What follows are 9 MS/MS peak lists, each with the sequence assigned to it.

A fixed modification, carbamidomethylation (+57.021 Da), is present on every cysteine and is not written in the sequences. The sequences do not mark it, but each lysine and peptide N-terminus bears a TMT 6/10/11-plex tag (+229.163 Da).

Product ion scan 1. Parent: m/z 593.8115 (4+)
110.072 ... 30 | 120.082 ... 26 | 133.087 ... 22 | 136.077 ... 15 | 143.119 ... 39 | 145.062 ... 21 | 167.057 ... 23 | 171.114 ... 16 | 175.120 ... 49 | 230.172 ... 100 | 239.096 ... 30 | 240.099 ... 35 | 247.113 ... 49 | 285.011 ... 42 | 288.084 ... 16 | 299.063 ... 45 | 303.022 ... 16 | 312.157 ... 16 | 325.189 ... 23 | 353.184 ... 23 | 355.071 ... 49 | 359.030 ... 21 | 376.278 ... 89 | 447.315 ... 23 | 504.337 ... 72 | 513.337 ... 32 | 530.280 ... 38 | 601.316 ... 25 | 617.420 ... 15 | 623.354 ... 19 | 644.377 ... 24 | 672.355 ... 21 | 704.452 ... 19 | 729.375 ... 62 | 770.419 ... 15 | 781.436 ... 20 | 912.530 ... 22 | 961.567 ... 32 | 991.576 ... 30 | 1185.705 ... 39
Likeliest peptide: GQDAAGIATANGSTFHMHK
ID confidence: strong, 90%
Modifications: only the fixed ones
Precursor mass error: +2.5 ppm
Bonds covered: 8 of 18
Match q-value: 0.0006
Protein's organism: Cupriavidus necator
Assigned peaks:
376.28  y1+
513.34  y2+
644.38  y3+
781.44  y4+
530.28  b3+
601.32  b4+
672.36  b5+
729.38  b6+
110.07  immonium H
120.08  immonium F
230.17  intact tag

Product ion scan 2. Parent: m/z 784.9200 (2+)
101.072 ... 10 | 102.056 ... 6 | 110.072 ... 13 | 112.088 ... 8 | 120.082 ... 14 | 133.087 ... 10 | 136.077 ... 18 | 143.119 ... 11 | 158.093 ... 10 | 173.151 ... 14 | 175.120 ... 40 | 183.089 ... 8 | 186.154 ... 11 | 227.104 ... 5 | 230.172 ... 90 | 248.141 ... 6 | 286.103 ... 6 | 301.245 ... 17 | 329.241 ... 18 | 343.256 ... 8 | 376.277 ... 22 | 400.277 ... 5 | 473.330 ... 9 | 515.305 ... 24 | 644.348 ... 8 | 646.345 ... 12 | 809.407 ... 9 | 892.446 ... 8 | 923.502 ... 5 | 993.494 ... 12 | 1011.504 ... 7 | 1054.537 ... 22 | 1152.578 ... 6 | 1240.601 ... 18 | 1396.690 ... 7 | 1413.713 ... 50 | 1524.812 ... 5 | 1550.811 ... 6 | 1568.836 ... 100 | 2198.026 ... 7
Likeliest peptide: VADMYTTLQAAR
ID confidence: very strong, 99%
Modifications: only the fixed ones
Precursor mass error: +1.5 ppm
Bonds covered: 7 of 11
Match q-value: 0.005
Assigned peaks:
175.12  y1+
923.50  y8+
1054.54  y9+
1240.60  y11+
329.24  b1+
400.28  b2+
515.31  b3+
646.35  b4+
809.41  b5+
1011.50  b7+
158.09  y1-NH3+
892.45  b6-H2O+
993.49  b7-H2O+
301.25  a1+
1568.84  p+
101.07  immonium Q
112.09  immonium R-NH3
136.08  immonium Y
230.17  intact tag

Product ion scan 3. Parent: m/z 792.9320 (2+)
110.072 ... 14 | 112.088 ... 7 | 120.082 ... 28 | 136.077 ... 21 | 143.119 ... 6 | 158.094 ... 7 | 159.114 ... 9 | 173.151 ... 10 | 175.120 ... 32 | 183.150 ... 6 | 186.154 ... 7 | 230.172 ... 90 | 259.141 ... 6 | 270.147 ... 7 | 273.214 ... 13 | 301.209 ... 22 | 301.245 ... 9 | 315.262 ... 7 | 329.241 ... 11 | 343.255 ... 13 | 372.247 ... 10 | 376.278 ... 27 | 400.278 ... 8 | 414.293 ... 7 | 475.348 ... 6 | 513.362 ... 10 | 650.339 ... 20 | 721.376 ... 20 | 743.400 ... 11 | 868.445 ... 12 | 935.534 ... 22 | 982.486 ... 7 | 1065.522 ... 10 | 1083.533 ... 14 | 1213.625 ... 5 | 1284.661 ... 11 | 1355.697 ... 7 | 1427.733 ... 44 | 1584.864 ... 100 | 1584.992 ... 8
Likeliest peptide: AAYDAFNTLITR
ID confidence: very strong, 99%
Modifications: only the fixed ones
Precursor mass error: -1.0 ppm
Bonds covered: 8 of 11
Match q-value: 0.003
Protein's organism: Cupriavidus necator
Assigned peaks:
175.12  y1+
935.53  y8+
1213.63  y10+
1284.66  y11+
301.21  b1+
372.25  b2+
650.34  b4+
721.38  b5+
868.45  b6+
982.49  b7+
1083.53  b8+
158.09  y1-NH3+
259.14  y2-NH3+
1065.52  b8-H2O+
273.21  a1+
1584.86  p+
112.09  immonium R-NH3
120.08  immonium F
136.08  immonium Y
230.17  intact tag

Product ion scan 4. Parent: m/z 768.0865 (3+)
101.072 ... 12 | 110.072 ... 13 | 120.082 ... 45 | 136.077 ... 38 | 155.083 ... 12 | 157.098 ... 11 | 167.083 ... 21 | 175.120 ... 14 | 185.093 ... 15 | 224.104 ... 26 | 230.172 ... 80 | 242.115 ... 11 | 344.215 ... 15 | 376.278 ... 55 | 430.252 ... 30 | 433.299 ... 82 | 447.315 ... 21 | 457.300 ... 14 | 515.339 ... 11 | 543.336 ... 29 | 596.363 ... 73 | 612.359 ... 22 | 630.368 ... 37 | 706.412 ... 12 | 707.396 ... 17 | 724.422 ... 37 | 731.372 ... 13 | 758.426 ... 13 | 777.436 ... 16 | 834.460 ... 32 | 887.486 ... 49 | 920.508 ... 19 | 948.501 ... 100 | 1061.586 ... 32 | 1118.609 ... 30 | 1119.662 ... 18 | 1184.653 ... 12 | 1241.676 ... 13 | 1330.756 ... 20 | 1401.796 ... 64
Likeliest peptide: AEISFGNIGPSLYQYGK
ID confidence: very strong, 99%
Modifications: only the fixed ones
Precursor mass error: -1.5 ppm
Bonds covered: 13 of 16
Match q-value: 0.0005
Protein's organism: Cupriavidus necator
Assigned peaks:
376.28  y1+
433.30  y2+
596.36  y3+
724.42  y4+
887.49  y5+
1184.65  y8+
1241.68  y9+
430.25  b2+
543.34  b3+
630.37  b4+
777.44  b5+
834.46  b6+
948.50  b7+
1061.59  b8+
1118.61  b9+
706.41  y4-H2O+
707.40  y4-NH3+
612.36  b4-H2O+
515.34  a3+
920.51  a7+
155.08  internal GP
157.10  internal PS-CO
167.08  internal PS-H2O
185.09  internal PS
224.10  internal GPS-H2O
242.12  internal GPS
101.07  immonium Q
120.08  immonium F
136.08  immonium Y
230.17  intact tag

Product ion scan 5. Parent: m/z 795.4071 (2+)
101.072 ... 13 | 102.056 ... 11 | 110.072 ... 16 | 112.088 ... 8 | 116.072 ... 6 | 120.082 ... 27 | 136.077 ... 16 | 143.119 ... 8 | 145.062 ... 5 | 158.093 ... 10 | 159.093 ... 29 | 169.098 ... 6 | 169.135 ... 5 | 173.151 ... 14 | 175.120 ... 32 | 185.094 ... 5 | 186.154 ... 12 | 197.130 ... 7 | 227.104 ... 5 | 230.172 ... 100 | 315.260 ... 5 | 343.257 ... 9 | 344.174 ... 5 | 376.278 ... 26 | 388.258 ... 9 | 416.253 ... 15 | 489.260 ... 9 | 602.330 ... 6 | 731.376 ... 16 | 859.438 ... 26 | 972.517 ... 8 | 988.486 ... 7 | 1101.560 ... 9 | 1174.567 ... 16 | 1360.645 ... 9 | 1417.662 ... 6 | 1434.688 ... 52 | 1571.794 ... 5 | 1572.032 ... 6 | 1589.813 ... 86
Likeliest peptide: WWEQIEQWR
ID confidence: very strong, 99%
Modifications: only the fixed ones
Precursor mass error: +0.4 ppm
Bonds covered: 7 of 8
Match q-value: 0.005
Assigned peaks:
175.12  y1+
489.26  y3+
988.49  y7+
1174.57  y8+
416.25  b1+
602.33  b2+
731.38  b3+
859.44  b4+
972.52  b5+
1101.56  b6+
158.09  y1-NH3+
344.17  y2-NH3+
388.26  a1+
1589.81  p+
101.07  immonium Q
102.06  immonium E
112.09  immonium R-NH3
159.09  immonium W
230.17  intact tag

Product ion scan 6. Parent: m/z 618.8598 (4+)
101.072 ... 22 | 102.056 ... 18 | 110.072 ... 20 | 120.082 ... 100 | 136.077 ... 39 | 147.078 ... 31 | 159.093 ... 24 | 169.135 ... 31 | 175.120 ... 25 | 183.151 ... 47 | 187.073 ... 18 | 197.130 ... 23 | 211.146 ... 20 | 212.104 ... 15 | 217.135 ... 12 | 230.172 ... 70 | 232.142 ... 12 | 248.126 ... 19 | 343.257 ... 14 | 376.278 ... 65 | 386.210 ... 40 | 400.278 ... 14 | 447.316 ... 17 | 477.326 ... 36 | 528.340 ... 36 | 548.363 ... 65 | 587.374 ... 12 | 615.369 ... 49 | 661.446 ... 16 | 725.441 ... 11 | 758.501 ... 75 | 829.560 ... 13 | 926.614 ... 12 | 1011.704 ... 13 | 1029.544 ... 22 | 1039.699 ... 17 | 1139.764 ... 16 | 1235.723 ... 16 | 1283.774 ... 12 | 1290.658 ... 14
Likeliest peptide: IGQSPTTDPVLQTFPIATK
ID confidence: very strong, 99%
Modifications: only the fixed ones
Precursor mass error: +2.4 ppm
Bonds covered: 10 of 18
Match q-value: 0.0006
Protein's organism: Cupriavidus necator
Assigned peaks:
376.28  y1+
477.33  y2+
548.36  y3+
661.45  y4+
758.50  y5+
343.26  b1+
400.28  b2+
528.34  b3+
615.37  b4+
1029.54  b8+
587.37  a4+
169.14  internal PV-CO
183.15  internal PI-CO
197.13  internal PV
211.15  internal PI
101.07  immonium Q
120.08  immonium F
230.17  intact tag

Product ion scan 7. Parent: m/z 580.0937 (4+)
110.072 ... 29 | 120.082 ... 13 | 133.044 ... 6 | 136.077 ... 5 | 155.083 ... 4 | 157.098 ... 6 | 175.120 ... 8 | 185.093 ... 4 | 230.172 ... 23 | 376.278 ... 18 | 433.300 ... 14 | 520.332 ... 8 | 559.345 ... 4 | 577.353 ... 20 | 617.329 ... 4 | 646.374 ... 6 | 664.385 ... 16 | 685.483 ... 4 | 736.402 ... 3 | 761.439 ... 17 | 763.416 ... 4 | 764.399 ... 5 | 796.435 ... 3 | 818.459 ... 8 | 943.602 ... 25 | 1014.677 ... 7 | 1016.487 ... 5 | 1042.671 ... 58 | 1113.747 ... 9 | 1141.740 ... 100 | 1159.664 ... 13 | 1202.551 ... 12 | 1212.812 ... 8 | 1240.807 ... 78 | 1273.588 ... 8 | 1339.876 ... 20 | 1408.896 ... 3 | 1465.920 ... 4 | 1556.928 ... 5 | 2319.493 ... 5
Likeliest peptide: VAKGEVVVVCGPSGSGK
ID confidence: very strong, 99%
Modifications: only the fixed ones
Precursor mass error: +0.6 ppm
Bonds covered: 12 of 16
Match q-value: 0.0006
Protein's organism: Cupriavidus necator
Assigned peaks:
376.28  y1+
433.30  y2+
520.33  y3+
577.35  y4+
664.39  y5+
761.44  y6+
818.46  y7+
943.60  b5+
1042.67  b6+
1141.74  b7+
1240.81  b8+
1339.88  b9+
1556.93  b11+
559.35  y4-H2O+
646.37  y5-H2O+
1014.68  a6+
1113.75  a7+
1212.81  a8+
155.08  internal GP
157.10  internal PS-CO
185.09  internal PS
133.04  immonium C(cam)
230.17  intact tag

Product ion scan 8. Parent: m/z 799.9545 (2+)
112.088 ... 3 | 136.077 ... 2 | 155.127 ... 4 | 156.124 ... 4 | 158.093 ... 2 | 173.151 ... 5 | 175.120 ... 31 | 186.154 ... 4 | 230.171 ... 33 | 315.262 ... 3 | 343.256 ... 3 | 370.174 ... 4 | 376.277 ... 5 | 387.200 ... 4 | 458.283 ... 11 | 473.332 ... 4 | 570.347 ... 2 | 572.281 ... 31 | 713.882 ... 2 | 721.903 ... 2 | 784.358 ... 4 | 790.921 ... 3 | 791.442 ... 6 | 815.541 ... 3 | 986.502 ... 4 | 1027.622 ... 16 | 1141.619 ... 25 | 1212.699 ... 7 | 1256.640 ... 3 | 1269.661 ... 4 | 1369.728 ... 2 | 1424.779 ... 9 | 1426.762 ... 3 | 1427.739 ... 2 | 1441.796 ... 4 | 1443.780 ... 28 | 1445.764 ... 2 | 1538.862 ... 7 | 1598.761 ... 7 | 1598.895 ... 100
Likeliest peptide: IDKPDANPDR
ID confidence: strong, 90%
Modifications: only the fixed ones
Precursor mass error: +7.2 ppm
Bonds covered: 6 of 9
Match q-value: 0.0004
Protein's organism: Cupriavidus necator
Assigned peaks:
175.12  y1+
387.20  y3+
572.28  y5+
784.36  y7+
1141.62  y8+
1256.64  y9+
343.26  b1+
458.28  b2+
815.54  b3+
1027.62  b5+
1212.70  b7+
1424.78  b9+
158.09  y1-NH3+
370.17  y3-NH3+
315.26  a1+
791.44  p-NH3++
1598.90  p+
570.35  internal DKP
112.09  immonium R-NH3
230.17  intact tag

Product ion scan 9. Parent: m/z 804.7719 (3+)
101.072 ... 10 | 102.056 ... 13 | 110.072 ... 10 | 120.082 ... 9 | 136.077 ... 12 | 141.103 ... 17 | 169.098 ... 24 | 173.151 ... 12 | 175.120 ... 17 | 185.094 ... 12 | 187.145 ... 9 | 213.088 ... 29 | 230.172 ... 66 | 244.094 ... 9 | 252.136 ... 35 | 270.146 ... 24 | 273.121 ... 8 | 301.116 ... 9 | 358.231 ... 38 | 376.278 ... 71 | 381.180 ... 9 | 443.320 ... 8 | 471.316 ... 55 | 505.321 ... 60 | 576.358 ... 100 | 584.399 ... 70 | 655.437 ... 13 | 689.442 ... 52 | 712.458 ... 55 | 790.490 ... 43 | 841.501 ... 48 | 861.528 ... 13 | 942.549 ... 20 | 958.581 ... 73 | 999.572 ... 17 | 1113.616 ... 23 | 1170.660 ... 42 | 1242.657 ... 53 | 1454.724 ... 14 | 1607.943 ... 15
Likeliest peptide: QILQETGNEPDPATLAEK
ID confidence: very strong, 99%
Modifications: only the fixed ones
Precursor mass error: -0.5 ppm
Bonds covered: 16 of 17
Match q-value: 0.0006
Assigned peaks:
376.28  y1+
505.32  y2+
576.36  y3+
689.44  y4+
790.49  y5+
861.53  y6+
958.58  y7+
1170.66  y9+
358.23  b1+
471.32  b2+
584.40  b3+
712.46  b4+
841.50  b5+
942.55  b6+
999.57  b7+
1113.62  b8+
1242.66  b9+
443.32  a2+
141.10  internal PA-CO
169.10  internal PA
185.09  internal PD-CO
213.09  internal PD
244.09  internal NE
252.14  internal PAT-H2O
270.15  internal PAT
273.12  internal TGN
301.12  internal GNE
381.18  internal PDPA
101.07  immonium Q
102.06  immonium E
230.17  intact tag

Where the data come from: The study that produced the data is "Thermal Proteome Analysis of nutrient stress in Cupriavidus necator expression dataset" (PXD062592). The sample material stems from Cupriavidus necator H16. The peptides come from proteins digested with trypsin. Recorded on Q Exactive. Where isotope peaks gave a fragment's charge, it was converted to its singly charged m/z.